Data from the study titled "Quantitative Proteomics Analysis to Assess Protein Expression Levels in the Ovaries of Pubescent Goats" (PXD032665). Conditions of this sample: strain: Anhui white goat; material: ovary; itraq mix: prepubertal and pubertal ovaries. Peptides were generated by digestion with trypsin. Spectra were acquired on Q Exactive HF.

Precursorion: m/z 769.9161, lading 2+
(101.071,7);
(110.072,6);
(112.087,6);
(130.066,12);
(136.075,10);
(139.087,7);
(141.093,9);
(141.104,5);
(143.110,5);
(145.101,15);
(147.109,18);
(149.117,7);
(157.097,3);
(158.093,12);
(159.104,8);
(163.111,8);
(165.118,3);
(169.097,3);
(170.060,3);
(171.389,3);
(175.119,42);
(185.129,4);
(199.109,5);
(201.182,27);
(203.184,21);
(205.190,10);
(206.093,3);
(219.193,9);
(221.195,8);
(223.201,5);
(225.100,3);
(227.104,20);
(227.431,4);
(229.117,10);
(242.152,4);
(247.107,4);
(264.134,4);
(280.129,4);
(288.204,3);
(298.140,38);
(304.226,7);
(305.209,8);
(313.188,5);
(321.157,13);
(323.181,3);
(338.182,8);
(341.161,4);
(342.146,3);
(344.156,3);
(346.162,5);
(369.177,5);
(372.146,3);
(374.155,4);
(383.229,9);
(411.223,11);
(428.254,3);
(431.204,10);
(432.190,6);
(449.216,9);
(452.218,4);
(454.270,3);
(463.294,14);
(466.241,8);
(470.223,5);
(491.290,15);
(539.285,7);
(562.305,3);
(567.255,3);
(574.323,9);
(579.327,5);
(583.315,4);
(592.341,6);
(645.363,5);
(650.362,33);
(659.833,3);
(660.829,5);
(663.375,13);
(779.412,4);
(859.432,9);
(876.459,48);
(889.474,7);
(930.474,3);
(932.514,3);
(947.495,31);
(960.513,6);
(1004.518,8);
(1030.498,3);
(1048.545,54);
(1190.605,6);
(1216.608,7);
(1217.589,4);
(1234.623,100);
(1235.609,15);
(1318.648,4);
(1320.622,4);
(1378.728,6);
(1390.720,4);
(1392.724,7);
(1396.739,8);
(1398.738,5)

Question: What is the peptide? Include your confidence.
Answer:
  [iTRAQ8plex]-WTAPEAIQYR (99%)

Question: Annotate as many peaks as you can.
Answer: 175.119 (y1) | 338.182 (y2) | 466.241 (y3) | 579.327 (y4) | 650.362 (y5) | 779.412 (y6) | 876.459 (y7) | 947.495 (y8) | 1048.545 (y9) | 491.290 (b1) | 592.341 (b2) | 663.375 (b3) | 889.474 (b5) | 960.513 (b6) | 158.093 (y1-17) | 321.157 (y2-17) | 449.216 (y3-17) | 562.305 (y4-17) | 859.432 (y7-17) | 930.474 (y8-17) | 645.363 (b3-18) | 463.294 (a1) | 932.514 (a6) | 280.129 (internal APE-18) | 298.140 (internal APE) | 313.188 (internal AIQ) | 369.177 (internal APEA) | 411.223 (internal PEAI) | 539.285 (internal PEAIQ) | 101.071 (immonium Q) | 112.087 (immonium R-17) | 136.075 (immonium Y)